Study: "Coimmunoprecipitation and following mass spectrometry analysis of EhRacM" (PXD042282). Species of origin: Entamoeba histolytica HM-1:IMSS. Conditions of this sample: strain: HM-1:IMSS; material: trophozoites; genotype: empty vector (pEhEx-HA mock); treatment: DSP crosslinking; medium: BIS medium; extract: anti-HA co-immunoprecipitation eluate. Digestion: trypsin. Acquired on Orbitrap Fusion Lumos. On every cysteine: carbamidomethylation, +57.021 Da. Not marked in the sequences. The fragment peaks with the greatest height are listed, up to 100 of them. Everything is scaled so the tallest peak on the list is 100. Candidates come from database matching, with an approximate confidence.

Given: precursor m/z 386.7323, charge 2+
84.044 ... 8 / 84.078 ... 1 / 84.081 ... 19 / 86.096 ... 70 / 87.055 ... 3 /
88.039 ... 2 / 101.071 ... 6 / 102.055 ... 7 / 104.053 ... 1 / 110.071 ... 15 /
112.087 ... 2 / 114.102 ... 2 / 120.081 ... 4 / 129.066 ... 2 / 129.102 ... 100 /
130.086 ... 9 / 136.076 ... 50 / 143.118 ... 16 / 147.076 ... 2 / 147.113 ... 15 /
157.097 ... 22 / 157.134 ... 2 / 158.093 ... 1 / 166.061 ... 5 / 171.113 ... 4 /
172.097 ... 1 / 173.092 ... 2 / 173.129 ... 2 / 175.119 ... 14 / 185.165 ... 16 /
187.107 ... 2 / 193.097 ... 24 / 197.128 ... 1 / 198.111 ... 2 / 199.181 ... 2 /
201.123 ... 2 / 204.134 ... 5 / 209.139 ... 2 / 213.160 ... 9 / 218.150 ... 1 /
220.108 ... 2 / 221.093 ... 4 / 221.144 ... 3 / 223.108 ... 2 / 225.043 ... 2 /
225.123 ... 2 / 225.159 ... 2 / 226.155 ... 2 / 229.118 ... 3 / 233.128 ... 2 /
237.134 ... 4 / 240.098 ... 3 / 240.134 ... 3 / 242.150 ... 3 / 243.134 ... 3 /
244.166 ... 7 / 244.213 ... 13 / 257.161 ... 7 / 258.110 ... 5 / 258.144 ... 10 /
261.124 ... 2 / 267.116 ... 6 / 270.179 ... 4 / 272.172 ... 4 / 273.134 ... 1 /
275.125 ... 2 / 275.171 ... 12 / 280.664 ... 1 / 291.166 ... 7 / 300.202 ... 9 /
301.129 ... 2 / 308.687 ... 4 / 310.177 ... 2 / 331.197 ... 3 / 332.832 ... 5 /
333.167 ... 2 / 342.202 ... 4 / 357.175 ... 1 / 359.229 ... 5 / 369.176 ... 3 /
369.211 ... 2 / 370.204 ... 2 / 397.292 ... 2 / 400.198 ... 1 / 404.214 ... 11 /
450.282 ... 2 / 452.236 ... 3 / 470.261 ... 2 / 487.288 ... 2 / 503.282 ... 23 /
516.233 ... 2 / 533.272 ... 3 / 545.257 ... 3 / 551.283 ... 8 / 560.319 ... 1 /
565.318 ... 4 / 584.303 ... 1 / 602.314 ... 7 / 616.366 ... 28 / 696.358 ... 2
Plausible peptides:
* GVLVEQK | good
PTMs: none | Mass error: +1.3 ppm | Explained intensity: 55% | Cleavages seen: 5 of 6 | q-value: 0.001 | Measured neutral mass: 771.450 Da
Fragment assignments:
ion	m/z
imm(E-H2O)	84.044
imm(K-NH3)	84.081
imm(L/I)	86.096
imm(Q)	101.071
imm(E)	102.055
a2	129.102
y1-NH3	130.086
y1	147.113
b2	157.097
VL-CO internal	185.165
VE-CO internal	201.123
VL internal	213.160
VE internal	229.118
EQ-H2O internal	240.098
y2-H2O	257.161
EQ internal	258.110
y2-NH3	258.144
b3	270.179
y2	275.171
y5 2+	308.687
LVE internal	342.202
VEQ internal	357.175
y3	404.214
LVEQ internal	470.261
y4	503.282
y5	616.366